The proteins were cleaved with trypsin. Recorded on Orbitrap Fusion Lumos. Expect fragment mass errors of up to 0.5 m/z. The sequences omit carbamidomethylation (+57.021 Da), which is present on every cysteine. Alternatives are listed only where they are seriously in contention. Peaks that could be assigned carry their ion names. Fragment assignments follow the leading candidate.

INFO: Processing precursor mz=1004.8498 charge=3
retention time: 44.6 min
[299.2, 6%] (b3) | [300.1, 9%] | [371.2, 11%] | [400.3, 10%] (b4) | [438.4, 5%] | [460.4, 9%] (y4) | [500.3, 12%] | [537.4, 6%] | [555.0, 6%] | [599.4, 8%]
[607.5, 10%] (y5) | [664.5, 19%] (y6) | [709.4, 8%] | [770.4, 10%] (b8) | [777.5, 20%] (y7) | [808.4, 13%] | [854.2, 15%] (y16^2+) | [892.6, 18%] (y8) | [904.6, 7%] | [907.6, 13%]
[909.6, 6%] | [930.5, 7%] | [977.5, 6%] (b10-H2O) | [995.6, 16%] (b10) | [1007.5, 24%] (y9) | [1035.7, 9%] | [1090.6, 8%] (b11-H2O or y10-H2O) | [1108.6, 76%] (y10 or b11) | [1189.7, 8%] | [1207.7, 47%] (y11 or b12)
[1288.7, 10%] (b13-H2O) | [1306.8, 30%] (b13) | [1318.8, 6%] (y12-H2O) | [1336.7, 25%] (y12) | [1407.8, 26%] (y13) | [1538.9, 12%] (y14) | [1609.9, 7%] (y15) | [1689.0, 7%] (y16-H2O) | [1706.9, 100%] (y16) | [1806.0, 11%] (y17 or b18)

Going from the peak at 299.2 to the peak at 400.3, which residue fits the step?
They sit 101.1 apart, and that matches threonine (T) (residue mass 101.0).

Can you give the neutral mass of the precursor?
Using (m/z − 1.00728) × 3, the mass is 3011.528 Da.

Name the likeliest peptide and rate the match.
{"AVQTPASDPQLVVPAMAEVTDDLGFAITR": "99%"}